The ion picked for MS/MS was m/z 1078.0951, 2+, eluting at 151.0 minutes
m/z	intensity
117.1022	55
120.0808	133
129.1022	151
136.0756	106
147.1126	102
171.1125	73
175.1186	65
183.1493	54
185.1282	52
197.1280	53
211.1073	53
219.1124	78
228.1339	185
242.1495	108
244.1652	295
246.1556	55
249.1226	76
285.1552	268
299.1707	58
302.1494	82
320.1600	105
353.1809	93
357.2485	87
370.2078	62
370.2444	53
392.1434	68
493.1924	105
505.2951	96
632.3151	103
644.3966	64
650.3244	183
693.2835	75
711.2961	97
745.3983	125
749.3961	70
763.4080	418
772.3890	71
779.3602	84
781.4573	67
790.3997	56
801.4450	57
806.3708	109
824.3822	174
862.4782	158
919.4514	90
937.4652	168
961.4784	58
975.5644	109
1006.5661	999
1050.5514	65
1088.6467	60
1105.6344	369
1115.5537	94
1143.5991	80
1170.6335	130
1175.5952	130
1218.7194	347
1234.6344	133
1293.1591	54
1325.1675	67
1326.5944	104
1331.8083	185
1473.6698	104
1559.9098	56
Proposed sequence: AFTFEDLLLVPQHSTVLPK
Conf.: 99%
Error: +1.5 ppm
Share of listed intensity explained: 54%
Bonds covered: 13 of 18
Neutral mass: 2154.176 Da
Interpreted peaks: 120.0808 [imm F]; 129.1022 [y1-18]; 147.1126 [y1]; 197.1280 [int VP]; 219.1124 [b2]; 244.1652 [y2]; 249.1226 [int FT]; 302.1494 [b3-18]; 320.1600 [b3]; 357.2485 [y3]; 392.1434 [int FED]; 493.1924 [int TFED]; 644.3966 [y6]; 650.3244 [int PQHSTV]; 693.2835 [b6-18]; 711.2961 [b6]; 781.4573 [y7]; 806.3708 [b7-18]; 824.3822 [b7]; 919.4514 [b8-18]; 937.4652 [b8]; 1006.5661 [y9]; 1050.5514 [b9]; 1105.6344 [y10]; 1218.7194 [y11]; 1331.8083 [y12]; 1559.9098 [y14]

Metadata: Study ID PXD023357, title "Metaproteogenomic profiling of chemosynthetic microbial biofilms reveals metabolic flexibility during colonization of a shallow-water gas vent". The sample: organism: microbial mat metagenome (Epsilon- and Gammaproteobacteria); material: filamentous microbial biofilm; setting: shallow-water marine gas vent, about 3 m depth; extract: total protein, Laemmli buffer and urea, in-gel trypsin digest; method: label-free nanoLC-MS/MS, C18, Q Exactive HF, data-dependent acquisition. Enzyme: trypsin.